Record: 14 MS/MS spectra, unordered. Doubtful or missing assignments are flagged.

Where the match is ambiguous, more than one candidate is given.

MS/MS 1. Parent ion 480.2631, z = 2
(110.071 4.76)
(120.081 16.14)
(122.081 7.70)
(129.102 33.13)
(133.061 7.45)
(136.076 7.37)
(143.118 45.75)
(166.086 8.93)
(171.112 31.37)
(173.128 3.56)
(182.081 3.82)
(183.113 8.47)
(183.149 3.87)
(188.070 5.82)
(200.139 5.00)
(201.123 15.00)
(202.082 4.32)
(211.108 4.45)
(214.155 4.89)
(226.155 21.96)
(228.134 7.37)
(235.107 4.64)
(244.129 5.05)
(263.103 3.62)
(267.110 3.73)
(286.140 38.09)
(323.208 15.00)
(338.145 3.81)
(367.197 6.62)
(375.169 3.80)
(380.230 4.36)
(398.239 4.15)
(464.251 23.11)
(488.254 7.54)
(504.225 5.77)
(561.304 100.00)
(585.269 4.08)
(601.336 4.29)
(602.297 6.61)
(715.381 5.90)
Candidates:
* GLDLPPKGY, 99%
Modified residues: none; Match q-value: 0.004; Protein: Probable aconitate hydratase, mitochondrial (aco-2, P34455); Protein positions: 526-534; Specificity: one end was not made by the enzyme
Assigned peaks: y5 561.304, a2 143.118, b3 286.140, b2 171.112, y4 464.251, internal PK 226.155, internal PPK 323.208, imm Y 136.076, y3 367.197, internal PPKG 380.230, y1 182.081

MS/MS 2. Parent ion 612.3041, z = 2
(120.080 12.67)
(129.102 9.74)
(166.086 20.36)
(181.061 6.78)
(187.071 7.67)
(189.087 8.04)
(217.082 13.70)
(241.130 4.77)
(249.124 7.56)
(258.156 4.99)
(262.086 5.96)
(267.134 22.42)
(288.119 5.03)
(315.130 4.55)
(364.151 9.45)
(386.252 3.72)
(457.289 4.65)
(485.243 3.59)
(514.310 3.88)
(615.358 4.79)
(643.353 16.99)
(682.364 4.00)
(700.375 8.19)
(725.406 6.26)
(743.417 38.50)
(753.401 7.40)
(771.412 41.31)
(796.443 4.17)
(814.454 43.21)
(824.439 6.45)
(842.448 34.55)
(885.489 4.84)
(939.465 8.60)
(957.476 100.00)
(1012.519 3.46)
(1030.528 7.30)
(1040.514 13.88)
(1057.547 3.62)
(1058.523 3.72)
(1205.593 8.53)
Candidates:
* TRKAGEGAADTF, 99%
Modified residues: none; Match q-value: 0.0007; Protein: Hyaluronan/mRNA-binding protein domain-containing protein (vig-1, H2KYR1); Protein positions: 271-282; Specificity: one end was not made by the enzyme
Assigned peaks: b10 957.476, a9 814.454, b8 771.412, a8 743.417, b9 842.448, y2 267.134, y1 166.086, b6 643.353, b11-H2O 1040.514, internal DT 217.082, imm F 120.080, y3-H2O 364.151, b10-H2O 939.465, b7 700.375, internal DT-CO 189.087, internal GE 187.071, y2-H2O 249.124, b8-H2O 753.401, a11 1030.528, b9-H2O 824.439, internal ADT 288.119, b2 258.156, a6 615.358, b2-NH3 241.130, b4 457.289, internal AGEG 315.130, b7-H2O 682.364, b5 514.310, b11 1058.523, b3 386.252

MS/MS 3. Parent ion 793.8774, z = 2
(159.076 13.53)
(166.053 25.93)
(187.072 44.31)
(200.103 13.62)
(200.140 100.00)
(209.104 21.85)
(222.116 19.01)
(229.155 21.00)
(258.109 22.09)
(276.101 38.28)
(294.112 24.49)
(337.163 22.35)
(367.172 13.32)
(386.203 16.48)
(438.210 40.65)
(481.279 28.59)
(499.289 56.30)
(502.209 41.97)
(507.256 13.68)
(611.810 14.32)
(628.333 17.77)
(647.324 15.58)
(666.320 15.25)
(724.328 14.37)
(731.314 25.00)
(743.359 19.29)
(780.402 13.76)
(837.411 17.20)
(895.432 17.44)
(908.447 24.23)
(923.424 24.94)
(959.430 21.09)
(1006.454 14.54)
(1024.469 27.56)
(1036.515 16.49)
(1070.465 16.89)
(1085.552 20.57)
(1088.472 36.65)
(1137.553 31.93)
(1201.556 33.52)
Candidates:
* GEAKIEDLTQHAQM[Oxidation], 99%
Modified residues: oxidation on M14; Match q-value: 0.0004; Protein: Nascent polypeptide-associated complex subunit alpha (icd-2, Q86S66); Protein positions: 110-123; Specificity: one end was not made by the enzyme
Assigned peaks: internal AK 200.140, b5 499.289, b2 187.072, y4 502.209, y4-CH4SO 438.210, y2-H2O 276.101, y9 1088.472, y10 1201.556, y10-CH4SO 1137.553, b5-H2O 481.279, y9-CH4SO 1024.469, y1 166.053, y6 731.314, y2 294.112, internal QHA 337.163, b3 258.109, internal HA 209.104, y8 959.430, b10 1085.552, b7 743.359, b6 628.333, y8-CH4SO 895.432, y9-H2O 1070.465, b4 386.203, b12++ 647.324, b11++ 611.810, y7-CH4SO 780.402, internal AQ 200.103, a2 159.076, internal TQH 367.172

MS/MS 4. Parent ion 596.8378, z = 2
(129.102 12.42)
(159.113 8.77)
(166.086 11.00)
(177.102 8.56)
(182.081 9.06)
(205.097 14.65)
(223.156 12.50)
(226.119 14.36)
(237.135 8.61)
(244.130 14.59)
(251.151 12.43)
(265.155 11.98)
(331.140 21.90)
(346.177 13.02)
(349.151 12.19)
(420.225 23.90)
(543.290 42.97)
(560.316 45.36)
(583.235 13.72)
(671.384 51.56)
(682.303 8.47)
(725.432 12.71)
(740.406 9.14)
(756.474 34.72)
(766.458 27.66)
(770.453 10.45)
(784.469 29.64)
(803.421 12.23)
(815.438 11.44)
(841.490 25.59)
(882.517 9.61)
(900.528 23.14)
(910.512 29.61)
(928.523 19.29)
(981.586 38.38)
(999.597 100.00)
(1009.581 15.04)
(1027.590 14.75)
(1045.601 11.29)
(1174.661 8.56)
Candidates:
* RGVTEKIGSVF, 99%
Modified residues: none; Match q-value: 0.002; Protein: Probable mitochondrial import inner membrane translocase subunit tin-44 (tin-44, O02161); Protein positions: 252-262; Specificity: one end was not made by the enzyme
Assigned peaks: a10 999.597, b6 671.384, b5 543.290, a7 756.474, b7 784.469, b9-H2O 910.512, b7-H2O 766.458, b8 841.490, a9 900.528, b9 928.523, b10-H2O 1009.581, b10 1027.590, internal GSV 244.130, internal GSV-H2O 226.119, y2 265.155, y1 166.086

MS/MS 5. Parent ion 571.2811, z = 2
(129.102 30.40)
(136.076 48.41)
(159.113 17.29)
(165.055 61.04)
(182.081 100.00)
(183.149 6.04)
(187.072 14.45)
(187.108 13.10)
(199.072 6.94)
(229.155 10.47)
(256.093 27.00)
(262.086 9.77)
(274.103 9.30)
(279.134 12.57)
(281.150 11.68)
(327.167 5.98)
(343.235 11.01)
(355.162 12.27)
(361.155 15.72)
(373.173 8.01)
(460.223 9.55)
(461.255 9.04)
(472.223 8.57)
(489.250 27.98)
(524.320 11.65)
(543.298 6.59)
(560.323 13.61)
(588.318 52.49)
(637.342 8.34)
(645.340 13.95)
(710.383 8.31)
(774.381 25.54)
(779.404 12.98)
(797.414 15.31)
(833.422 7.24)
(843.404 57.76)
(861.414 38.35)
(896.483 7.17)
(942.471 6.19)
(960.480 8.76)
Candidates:
* KNM[Oxidation]VVGESVY, 99%
Modified residues: oxidation on M3; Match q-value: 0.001; Protein: rRNA 2'-O-methyltransferase fibrillarin (fib-1, Q22053); Protein positions: 140-149; Specificity: one end was not made by the enzyme
Assigned peaks: y1 182.081, b8-H2O 843.404, b5 588.318, imm Y 136.076, b8 861.414, b4 489.250, internal GES-H2O 256.093, b7 774.381, internal SV-CO 159.113, internal NM[Oxidation]V 361.155, b8-CH4SO 797.414, internal GE 187.072, b6 645.340, a5 560.323, internal SV 187.108, y2 281.150, b5-CH4SO 524.320, internal NM[Oxidation] 262.086, internal NM[Oxidation]VV 460.223, internal GES 274.103, a4 461.255, b9 960.480, b4-NH3 472.223, b7-CH4SO 710.383, internal VGES 373.173, a8 833.422, b9-CH4SO 896.483, b9-H2O 942.471

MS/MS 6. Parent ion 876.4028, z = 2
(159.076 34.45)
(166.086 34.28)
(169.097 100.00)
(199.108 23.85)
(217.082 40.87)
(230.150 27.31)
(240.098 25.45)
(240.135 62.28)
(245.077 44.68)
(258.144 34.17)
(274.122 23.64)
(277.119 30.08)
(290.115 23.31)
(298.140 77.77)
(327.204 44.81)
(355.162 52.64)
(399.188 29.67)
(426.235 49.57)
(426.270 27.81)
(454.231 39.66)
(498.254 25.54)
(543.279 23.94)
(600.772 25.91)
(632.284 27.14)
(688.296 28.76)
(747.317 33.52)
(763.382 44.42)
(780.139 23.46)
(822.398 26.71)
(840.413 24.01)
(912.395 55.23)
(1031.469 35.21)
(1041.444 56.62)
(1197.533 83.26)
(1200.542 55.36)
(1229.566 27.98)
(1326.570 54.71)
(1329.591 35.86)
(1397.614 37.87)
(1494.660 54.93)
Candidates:
* GTVPAEGVEKEGSTDEF, 99%
Modified residues: none; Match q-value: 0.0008; Protein: Regulator of chromosome condensation (ran-3, Q18211); Protein positions: 215-231; Specificity: one end was not made by the enzyme
Assigned peaks: internal PA 169.097, y11 1197.533, internal PAE 298.140, b3-H2O 240.135, y9 1041.444, y8 912.395, y14 1494.660, y12 1326.570, internal PAEG 355.162, b5 426.235, internal DE 245.077, internal TD 217.082, internal PAEGV 454.231, y13 1397.614, b2 159.076, y1 166.086, b3 258.144, y2-H2O 277.119, a3 230.150, b9-H2O 822.398, b9 840.413

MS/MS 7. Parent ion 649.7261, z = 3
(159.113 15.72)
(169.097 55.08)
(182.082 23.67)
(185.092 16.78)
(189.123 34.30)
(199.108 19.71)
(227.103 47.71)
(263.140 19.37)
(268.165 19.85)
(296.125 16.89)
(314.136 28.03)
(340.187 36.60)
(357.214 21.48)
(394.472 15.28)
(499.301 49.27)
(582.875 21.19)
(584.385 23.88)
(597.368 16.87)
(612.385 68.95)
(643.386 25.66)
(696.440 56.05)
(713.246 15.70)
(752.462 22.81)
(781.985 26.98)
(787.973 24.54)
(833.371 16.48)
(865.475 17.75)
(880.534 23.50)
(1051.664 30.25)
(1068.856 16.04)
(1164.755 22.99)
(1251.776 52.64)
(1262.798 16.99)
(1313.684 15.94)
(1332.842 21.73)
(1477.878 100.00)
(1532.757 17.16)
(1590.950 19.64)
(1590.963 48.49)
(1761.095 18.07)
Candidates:
* KIGGQIVKNLLSPELPAVA, 90%
Modified residues: none; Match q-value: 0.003; Protein: Probable 3-ketoacyl-CoA thiolase (hadb-1, P34255); Protein positions: 169-187; Specificity: one end was not made by the enzyme
Assigned peaks: b14 1477.878, b7 696.440, b12 1251.776, b15 1590.963, internal PEL 340.187, y2 189.123, b10 1051.664, internal SPE 314.136, y15-NH3++ 787.973, b11 1164.755, y4 357.214, b11++ 582.875, internal PAV 268.165, internal SPE-H2O 296.125, b6 597.368

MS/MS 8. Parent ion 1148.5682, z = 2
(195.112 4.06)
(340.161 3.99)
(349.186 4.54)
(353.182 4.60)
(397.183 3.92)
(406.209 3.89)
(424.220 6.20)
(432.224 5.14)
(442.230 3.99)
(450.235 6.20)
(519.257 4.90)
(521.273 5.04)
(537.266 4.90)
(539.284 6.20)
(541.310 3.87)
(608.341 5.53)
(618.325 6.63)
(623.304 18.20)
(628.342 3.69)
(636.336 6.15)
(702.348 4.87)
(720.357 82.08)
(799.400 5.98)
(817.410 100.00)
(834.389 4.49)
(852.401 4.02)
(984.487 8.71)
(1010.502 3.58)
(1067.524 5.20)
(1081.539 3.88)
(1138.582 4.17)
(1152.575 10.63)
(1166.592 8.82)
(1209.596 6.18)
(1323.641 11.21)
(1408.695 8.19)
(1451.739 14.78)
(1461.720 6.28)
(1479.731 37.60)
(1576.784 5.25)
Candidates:
* GVGGGPAGGGGGASKVGGGAAPPPGTSVY, 90%
Modified residues: none; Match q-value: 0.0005; Protein: Sperm-Specific family, class Q (ssq-2, Q23057); Protein positions: 22-50
Assigned peaks: y8 817.410, y7 720.357, b21 1479.731, y6 623.304, a21 1451.739, b16 1166.592, b20 1408.695, b21-H2O 1461.720, internal PPGTSV 539.284, internal PPPGT 450.235, y8-H2O 799.400, b22 1576.784, b15 1067.524, internal PPPGTS 537.266, y7-H2O 702.348, internal PPGT 353.182, internal PPPG 349.186, b13-H2O 834.389, internal PP 195.112, b13 852.401, internal PGTSV 442.230, internal PAGGG 340.161, internal PAGGGG 397.183

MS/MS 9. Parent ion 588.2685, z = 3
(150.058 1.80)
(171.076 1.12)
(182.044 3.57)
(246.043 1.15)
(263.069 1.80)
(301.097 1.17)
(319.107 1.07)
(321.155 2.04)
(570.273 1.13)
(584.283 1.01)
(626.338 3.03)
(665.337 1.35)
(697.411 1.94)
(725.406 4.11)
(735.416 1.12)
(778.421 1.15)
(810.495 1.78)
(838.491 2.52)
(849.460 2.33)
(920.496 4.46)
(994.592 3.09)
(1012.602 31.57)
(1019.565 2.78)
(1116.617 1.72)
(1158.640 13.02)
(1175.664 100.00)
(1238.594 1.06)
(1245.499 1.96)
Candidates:
* DM[Oxidation]C[Carbamidomethyl]SAPGGKTSHIAALM, 60%
Assigned peaks: b12 1245.499, b2 263.069, y1 150.058

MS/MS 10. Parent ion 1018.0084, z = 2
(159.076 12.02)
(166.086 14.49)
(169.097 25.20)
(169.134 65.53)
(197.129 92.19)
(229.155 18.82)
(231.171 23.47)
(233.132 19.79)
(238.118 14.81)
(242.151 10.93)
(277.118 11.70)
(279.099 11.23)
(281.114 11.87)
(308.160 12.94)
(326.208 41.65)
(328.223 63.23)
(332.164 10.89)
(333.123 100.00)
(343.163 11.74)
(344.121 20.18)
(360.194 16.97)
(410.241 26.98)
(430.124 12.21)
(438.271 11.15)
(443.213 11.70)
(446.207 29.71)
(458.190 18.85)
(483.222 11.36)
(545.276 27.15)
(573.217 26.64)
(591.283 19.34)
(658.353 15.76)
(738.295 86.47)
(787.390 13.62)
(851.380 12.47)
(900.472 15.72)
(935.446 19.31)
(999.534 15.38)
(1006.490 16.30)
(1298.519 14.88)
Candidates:
* NAM[Oxidation]IVIEELAKTDPSVSAM, 90%
Modified residues: oxidation on M3; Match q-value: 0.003; Protein: Short/branched chain specific acyl-CoA dehydrogenase, mitochondrial (acdh-1, H2KZG6); Protein positions: 111-129; Specificity: one end was not made by the enzyme
Assigned peaks: b3 333.123, b4 446.207, b5 545.276, y6 591.283, y9 935.446, internal M[Oxidation]IV 360.194, y10 1006.490, b6 658.353, b7 787.390, internal EELA 443.213, internal AM[Oxidation]I 332.164

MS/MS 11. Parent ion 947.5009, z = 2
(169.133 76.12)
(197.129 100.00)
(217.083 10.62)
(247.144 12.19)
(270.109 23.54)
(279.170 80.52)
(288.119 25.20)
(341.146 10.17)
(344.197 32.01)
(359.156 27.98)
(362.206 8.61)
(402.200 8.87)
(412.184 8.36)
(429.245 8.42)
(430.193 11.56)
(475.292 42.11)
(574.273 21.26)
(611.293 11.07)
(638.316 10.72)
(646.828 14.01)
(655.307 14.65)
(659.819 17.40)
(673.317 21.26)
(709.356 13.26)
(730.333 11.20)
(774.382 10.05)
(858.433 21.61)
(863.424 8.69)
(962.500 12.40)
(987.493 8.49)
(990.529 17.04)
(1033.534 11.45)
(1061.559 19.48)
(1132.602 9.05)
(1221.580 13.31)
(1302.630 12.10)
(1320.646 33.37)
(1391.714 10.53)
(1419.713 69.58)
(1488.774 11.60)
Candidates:
* ASEAAKN[Deamidated]GKFTDVVPVFL, 99%
Modified residues: deamidation on N7; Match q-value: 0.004; Protein: Probable 3-ketoacyl-CoA thiolase (hadb-1, P34255); Protein positions: 224-241
Assigned peaks: internal VP 197.129, y2 279.170, internal VP-CO 169.133, b14 1419.713, y4 475.292, b13 1320.646, internal PVF 344.197, b4 359.156, b3 288.119, b3-H2O 270.109, b9 858.433, b7 673.317, b7-H2O 655.307, b12 1221.580, internal VF 247.144, b13-H2O 1302.630, b5 430.193, b8 730.333, b12++ 611.293, internal SE 217.083, a14 1391.714, b4-H2O 341.146, a5 402.200, b10-H2O 987.493, internal KN[Deamidated]GK 429.245, b5-H2O 412.184

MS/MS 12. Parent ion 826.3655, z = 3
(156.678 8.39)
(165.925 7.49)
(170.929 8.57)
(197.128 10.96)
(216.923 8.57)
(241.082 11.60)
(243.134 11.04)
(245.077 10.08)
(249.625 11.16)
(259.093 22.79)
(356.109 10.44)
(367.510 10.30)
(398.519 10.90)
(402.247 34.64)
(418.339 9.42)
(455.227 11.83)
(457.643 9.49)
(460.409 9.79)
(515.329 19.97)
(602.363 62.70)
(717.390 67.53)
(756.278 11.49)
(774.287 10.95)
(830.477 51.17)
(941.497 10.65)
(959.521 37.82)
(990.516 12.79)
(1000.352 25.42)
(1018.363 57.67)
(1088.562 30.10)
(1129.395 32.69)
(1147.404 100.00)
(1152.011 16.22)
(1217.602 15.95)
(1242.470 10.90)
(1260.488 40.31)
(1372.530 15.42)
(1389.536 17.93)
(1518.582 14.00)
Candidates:
* EDEDREEDEIEEELDSIRVQ, 99%
Modified residues: none; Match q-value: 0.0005; Protein: Signal recognition particle subunit SRP72 (srpa-72, P91240); Protein positions: 206-225; Specificity: one end was not made by the enzyme
Assigned peaks: b9 1147.404, y6 717.390, y5 602.363, b8 1018.363, y7 830.477, b10 1260.488, y8 959.521, y3 402.247, b9-H2O 1129.395, y9 1088.562, b8-H2O 1000.352, internal EE 259.093, y4 515.329, b11 1389.536, y10 1217.602, b12 1518.582, internal EE-H2O 241.082, b6-H2O 756.278, internal EI 243.134, b6 774.287, b10-H2O 1242.470, y8-H2O 941.497, b3-H2O 356.109, b2 245.077

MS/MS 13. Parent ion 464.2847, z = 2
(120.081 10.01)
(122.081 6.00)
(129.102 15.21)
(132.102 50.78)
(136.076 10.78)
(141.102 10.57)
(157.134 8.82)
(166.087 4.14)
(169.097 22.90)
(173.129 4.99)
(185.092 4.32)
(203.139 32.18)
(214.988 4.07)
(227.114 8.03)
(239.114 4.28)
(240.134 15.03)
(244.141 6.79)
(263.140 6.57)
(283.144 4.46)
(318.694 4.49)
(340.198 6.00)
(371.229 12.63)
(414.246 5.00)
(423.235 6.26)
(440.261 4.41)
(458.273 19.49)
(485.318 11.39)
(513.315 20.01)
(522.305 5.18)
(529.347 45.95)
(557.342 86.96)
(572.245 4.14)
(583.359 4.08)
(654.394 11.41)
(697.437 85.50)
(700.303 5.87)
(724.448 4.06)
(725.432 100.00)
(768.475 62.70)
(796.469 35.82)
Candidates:
* SRITVPAAL, 99%
Modified residues: none; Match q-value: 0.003; Protein: KH domain-containing protein akap-1 (akap-1, Q09285); Protein positions: 837-845; Specificity: one end was not made by the enzyme
Assigned peaks: b7 725.432, b5 557.342, a7 697.437, a8 768.475, y1 132.102, a5 529.347, b8 796.469, y2 203.139, internal PA 169.097, b4 458.273, internal PAA 240.134, y4 371.229, b6 654.394, internal PA-CO 141.102, b2-NH3 227.114, b2 244.141, b3-NH3 340.198, b6-H2O++ 318.694, b4-H2O 440.261

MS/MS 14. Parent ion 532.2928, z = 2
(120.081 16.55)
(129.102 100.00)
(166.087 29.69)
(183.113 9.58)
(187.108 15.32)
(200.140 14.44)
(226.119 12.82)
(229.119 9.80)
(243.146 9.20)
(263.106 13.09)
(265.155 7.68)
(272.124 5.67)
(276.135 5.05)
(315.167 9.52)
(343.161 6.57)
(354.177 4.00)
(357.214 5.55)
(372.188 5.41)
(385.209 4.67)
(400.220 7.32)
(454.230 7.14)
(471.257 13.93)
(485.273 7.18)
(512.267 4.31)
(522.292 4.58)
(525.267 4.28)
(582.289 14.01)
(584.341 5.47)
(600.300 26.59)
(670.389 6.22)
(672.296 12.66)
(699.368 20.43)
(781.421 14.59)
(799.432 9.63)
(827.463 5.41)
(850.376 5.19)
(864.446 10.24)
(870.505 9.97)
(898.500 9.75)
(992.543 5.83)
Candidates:
* AKDLNKEVF, 99%
Modified residues: none; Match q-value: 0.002; Protein: Probable aconitate hydratase, mitochondrial (aco-2, P34455); Protein positions: 140-148; Specificity: one end was not made by the enzyme
Assigned peaks: y1 166.087, imm F 120.081, b7-H2O 781.421, b2 200.140, internal KDLN 471.257, y7 864.446, a8 870.505, b8 898.500, b7 799.432, b2-NH3 183.113, b3 315.167, y2 265.155, b7++ 400.220, internal LNKE 485.273, internal DLN 343.161, b6 670.389, y8 992.543, internal KDL 357.214, internal NKE 372.188, y4 522.292, b5-NH3 525.267, internal NKE-H2O 354.177

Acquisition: Organism: Caenorhabditis elegans. The peptides result from digestion with chymotrypsin.